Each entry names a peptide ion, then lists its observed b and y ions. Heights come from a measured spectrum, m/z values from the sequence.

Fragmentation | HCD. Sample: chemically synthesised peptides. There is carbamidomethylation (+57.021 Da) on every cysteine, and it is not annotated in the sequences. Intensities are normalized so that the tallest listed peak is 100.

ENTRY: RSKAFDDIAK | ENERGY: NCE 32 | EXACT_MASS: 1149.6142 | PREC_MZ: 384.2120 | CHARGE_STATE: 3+
147.113: 62.55 = y1
186.621: 1.24 = b3++
218.150: 57.76 = y2
222.140: 24.82 = b4++
244.140: 17.59 = b2
295.674: 8.98 = b5++
331.234: 20.04 = y3
353.188: 23.18 = b6++
354.682: 2.29 = y6++
372.235: 42.60 = b3
410.701: 100.00 = b7++
443.272: 29.44 = b4
446.261: 16.96 = y4
454.248: 5.68 = y8++
467.243: 8.92 = b8++
561.288: 38.92 = y5
590.341: 14.15 = b5
705.368: 20.40 = b6
708.356: 16.99 = y6
779.393: 4.84 = y7
820.395: 53.96 = b7
933.479: 2.09 = b8
$$$$

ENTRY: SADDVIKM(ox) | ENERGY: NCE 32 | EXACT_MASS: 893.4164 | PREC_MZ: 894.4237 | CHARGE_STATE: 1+
159.076: 13.42 = b2
166.053: 17.11 = y1
274.103: 11.46 = b3
294.148: 85.89 = y2
389.130: 88.48 = b4
407.232: 31.18 = y3
488.199: 100.00 = b5
506.301: 5.72 = y4
601.283: 21.83 = b6
621.328: 6.06 = y5
$$$$

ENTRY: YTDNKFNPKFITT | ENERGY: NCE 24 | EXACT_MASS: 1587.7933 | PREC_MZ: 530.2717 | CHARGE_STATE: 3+
120.066: 100.00 = y1
221.113: 35.50 = y2
265.118: 47.00 = b2
334.197: 1.35 = y3
353.710: 9.65 = y6++
380.145: 4.10 = b3
385.179: 1.36 = b6++
410.732: 0.85 = y7++
442.201: 9.61 = b7++
484.266: 0.95 = y8++
490.727: 0.94 = b8++
494.188: 2.65 = b4
548.313: 2.47 = y9++
554.775: 5.67 = b9++
605.335: 12.76 = y10++
609.361: 1.48 = y5
622.283: 4.46 = b5
628.309: 16.54 = b10++
662.848: 89.55 = y11++
684.851: 38.92 = b11++
706.413: 18.58 = y6
713.372: 83.69 = y12++
735.375: 53.17 = b12++
769.352: 5.11 = b6
820.456: 3.42 = y7
883.394: 14.51 = b7
967.525: 2.30 = y8
980.447: 1.71 = b8
1108.542: 1.47 = b9
$$$$

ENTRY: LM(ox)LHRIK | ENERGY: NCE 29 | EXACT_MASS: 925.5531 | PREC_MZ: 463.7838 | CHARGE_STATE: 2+
147.113: 15.37 = y1
260.197: 7.09 = y2
261.127: 31.67 = b2
277.182: 7.18 = y4++
333.724: 25.66 = y5++
334.189: 9.67 = b5++
374.211: 5.64 = b3
390.731: 5.05 = b6++
407.242: 45.51 = y6++
416.298: 26.93 = y3
511.270: 3.52 = b4
553.357: 59.81 = y4
666.441: 100.00 = y5
780.455: 4.23 = b6
813.476: 8.45 = y6
$$$$

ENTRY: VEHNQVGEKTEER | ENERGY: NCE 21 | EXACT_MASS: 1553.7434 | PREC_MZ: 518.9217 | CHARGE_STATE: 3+
175.119: 5.05 = y1
229.118: 25.14 = b2
267.630: 1.42 = y4++
304.162: 20.30 = y2
331.677: 3.91 = y5++
366.177: 8.86 = b3
396.198: 1.64 = y6++
424.709: 6.37 = y7++
433.204: 2.17 = y3
447.209: 1.31 = b8++
474.243: 3.39 = y8++
480.220: 9.15 = b4
511.257: 4.08 = b9++
534.252: 11.85 = y4
538.273: 2.75 = y9++
595.294: 37.36 = y10++
608.279: 4.28 = b5
626.302: 35.62 = b11++
662.347: 2.86 = y5
663.823: 100.00 = y11++
690.823: 8.17 = b12++
707.347: 3.68 = b6
728.345: 14.61 = y12++
848.411: 3.20 = y7
893.411: 6.60 = b8
$$$$

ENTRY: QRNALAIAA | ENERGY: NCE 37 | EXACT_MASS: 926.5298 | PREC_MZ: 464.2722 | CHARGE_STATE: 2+
161.092: 24.66 = y2
235.627: 3.08 = b4++
274.176: 0.70 = y3
285.167: 1.87 = b2
292.169: 3.43 = b5++
327.688: 2.94 = b6++
399.210: 1.38 = b3
470.247: 11.46 = b4
583.331: 22.05 = b5
654.368: 100.00 = b6
767.452: 16.06 = b7
838.489: 0.88 = b8
$$$$

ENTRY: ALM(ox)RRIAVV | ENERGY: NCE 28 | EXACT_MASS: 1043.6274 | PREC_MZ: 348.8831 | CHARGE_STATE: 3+
118.086: 36.45 = y1
185.128: 1.85 = b2
217.155: 1.19 = y2
279.192: 1.06 = y5++
322.687: 10.86 = b5++
379.229: 14.47 = b6++
414.747: 100.00 = b7++
430.760: 2.71 = y7++
464.281: 33.81 = b8++
487.302: 2.05 = y8++
644.366: 0.76 = b5
828.487: 3.09 = b7
$$$$

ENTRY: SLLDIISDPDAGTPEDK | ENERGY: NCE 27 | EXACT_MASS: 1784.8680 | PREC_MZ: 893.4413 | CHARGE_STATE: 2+
147.113: 1.52 = y1
201.123: 42.16 = b2
262.140: 8.36 = y2
314.207: 17.38 = b3
391.182: 1.13 = y3
429.234: 77.98 = b4
488.235: 69.63 = y4
522.728: 0.46 = y10++
542.318: 58.54 = b5
589.283: 5.23 = y5
622.786: 1.50 = y12++
646.304: 11.54 = y6
655.403: 17.08 = b6
679.328: 1.45 = y13++
717.341: 15.53 = y7
742.435: 5.13 = b7
793.383: 2.44 = y15++
832.368: 2.75 = y8
857.461: 7.19 = b8
929.421: 100.00 = y9
1044.448: 29.44 = y10
1131.480: 98.29 = y11
1140.578: 2.01 = b11
1197.600: 0.99 = b12
1244.564: 79.20 = y12
1298.647: 5.40 = b13
1357.648: 14.10 = y13
1472.675: 18.02 = y14
1585.759: 2.73 = y15
$$$$

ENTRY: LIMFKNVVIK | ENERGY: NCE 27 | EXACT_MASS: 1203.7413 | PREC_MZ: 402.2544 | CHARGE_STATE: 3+
147.113: 28.22 = y1
227.175: 20.12 = b2
260.197: 18.42 = y2
350.739: 5.47 = y6++
359.265: 7.59 = y3
424.274: 31.10 = y7++
458.334: 5.25 = y4
489.794: 100.00 = y8++
546.336: 34.89 = y9++
572.377: 21.53 = y5
700.472: 36.47 = y6
747.422: 2.12 = b6
846.491: 1.91 = b7
847.540: 37.06 = y7
945.559: 2.29 = b8
978.581: 3.87 = y8
$$$$

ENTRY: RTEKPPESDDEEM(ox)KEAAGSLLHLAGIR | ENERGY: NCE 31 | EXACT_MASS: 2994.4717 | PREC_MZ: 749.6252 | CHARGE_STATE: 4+
175.119: 41.02 = y1
258.150: 10.39 = b4++
288.203: 6.30 = y2
306.677: 19.54 = b5++
333.706: 74.27 = y6++
345.224: 23.18 = y3
355.203: 7.04 = b6++
387.199: 20.62 = b3
390.248: 9.74 = y7++
416.262: 77.34 = y4
419.725: 15.14 = b7++
446.790: 6.92 = y8++
463.241: 4.27 = b8++
490.306: 5.95 = y9++
515.294: 55.57 = b4
520.754: 16.96 = b9++
529.346: 85.69 = y5
554.335: 5.22 = y11++
578.267: 26.81 = b10++
589.854: 8.82 = y12++
614.324: 5.52 = y17+++
630.279: 6.29 = b16+++
642.789: 19.07 = b11++
654.375: 6.60 = y13++
666.405: 100.00 = y6
707.310: 19.25 = b12++
718.423: 10.81 = y14++
779.489: 37.13 = y7
780.828: 10.14 = b13++
838.442: 10.00 = b7
892.573: 12.70 = y8
913.448: 7.34 = y25+++
979.605: 10.65 = y9
1036.626: 23.23 = y10
1040.501: 13.42 = b9
1107.663: 14.67 = y11
1155.528: 10.34 = b10
1178.700: 12.88 = y12
1307.743: 8.22 = y13
$$$$

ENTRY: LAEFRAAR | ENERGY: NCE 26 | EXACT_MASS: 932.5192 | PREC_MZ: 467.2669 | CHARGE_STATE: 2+
175.119: 36.62 = y1
185.128: 26.10 = b2
246.156: 1.90 = y2
310.685: 100.00 = y5++
314.171: 6.26 = b3
317.193: 11.14 = y3
375.206: 7.17 = y6++
410.725: 10.52 = y7++
617.341: 5.15 = b5
620.363: 1.79 = y5
688.378: 3.95 = b6
749.405: 3.29 = y6
759.415: 26.90 = b7
820.442: 1.65 = y7
$$$$

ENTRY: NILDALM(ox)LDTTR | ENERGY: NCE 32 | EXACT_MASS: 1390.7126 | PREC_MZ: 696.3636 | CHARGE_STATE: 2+
175.119: 13.62 = y1
228.134: 100.00 = b2
276.167: 7.86 = y2
341.218: 20.04 = b3
376.684: 3.26 = y6++
377.214: 28.81 = y3
433.226: 4.31 = y7++
456.245: 7.25 = b4
492.241: 24.51 = y4
527.282: 6.48 = b5
582.800: 4.32 = y10++
605.325: 28.96 = y5
752.361: 49.44 = y6
865.445: 35.52 = y7
936.482: 41.60 = y8
1051.509: 93.75 = y9
1164.593: 94.43 = y10
$$$$

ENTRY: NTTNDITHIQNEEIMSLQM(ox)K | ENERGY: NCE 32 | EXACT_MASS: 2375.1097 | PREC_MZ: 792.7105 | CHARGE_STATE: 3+
147.113: 16.08 = y1
216.098: 100.00 = b2
294.148: 65.14 = y2
317.146: 6.51 = b3
422.207: 24.37 = y3
535.291: 22.12 = y4
622.323: 74.71 = y5
753.363: 84.23 = y6
808.892: 7.76 = y13++
859.416: 14.94 = y14++
866.447: 39.65 = y7
915.958: 9.83 = y15++
973.471: 6.31 = y16++
995.490: 22.99 = y8
1010.490: 14.23 = b9
1030.493: 20.69 = y17++
1081.017: 30.05 = y18++
1124.533: 12.77 = y9
1138.549: 11.66 = b10
1238.576: 13.54 = y10
1366.634: 13.96 = y11
1479.718: 13.16 = y12
$$$$